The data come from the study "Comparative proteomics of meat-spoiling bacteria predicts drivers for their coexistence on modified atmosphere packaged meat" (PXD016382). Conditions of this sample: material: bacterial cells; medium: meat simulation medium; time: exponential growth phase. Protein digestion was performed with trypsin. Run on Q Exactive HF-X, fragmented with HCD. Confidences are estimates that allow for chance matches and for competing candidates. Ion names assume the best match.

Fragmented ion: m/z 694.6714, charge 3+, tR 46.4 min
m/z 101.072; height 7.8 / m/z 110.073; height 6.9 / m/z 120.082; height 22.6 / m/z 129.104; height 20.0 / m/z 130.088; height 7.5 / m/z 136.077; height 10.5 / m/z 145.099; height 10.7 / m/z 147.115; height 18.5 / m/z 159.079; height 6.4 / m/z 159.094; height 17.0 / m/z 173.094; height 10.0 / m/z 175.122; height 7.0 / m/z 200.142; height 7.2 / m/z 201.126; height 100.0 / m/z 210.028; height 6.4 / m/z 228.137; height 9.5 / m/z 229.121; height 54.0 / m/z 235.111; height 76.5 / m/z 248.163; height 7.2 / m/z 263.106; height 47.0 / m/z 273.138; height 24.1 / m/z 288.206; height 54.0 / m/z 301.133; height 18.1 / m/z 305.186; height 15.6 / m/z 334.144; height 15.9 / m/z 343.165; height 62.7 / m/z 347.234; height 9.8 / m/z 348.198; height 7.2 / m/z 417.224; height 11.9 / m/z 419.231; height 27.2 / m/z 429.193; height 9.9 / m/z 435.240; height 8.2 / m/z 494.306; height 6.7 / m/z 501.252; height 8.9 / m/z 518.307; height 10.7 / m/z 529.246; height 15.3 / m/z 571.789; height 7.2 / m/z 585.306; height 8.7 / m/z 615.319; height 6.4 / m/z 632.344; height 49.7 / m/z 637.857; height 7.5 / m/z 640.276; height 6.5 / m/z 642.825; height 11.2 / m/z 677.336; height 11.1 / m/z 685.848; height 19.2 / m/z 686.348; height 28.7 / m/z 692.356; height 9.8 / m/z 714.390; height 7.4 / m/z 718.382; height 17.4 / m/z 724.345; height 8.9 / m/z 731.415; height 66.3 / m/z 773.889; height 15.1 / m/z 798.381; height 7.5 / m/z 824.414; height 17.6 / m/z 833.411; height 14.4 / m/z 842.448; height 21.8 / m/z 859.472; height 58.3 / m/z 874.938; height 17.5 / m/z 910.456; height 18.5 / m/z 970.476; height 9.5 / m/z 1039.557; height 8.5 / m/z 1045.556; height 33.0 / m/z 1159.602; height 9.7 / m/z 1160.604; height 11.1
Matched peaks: H immonium 110.073; F immonium 120.082; Y immonium 136.077; y1 175.122; a2 235.111; b2 263.106; y2 288.206; b3 334.144; y10^2 585.306; y11^2 642.825; y12^2 692.356; y6 718.382; y13^2 773.889; b7 798.381; y14^2 824.414; y7 833.411; y15^2 874.938; y16^2 910.456; y8 970.476
Putative peptide: DFATTYVDKAHN(+0.98)SLDDLR (prob. 98%)
Monoisotopic mass: 2080.9702 Da
Error: +10.7 ppm
Share of listed intensity explained: 31%
Observed mass: 2080.992 Da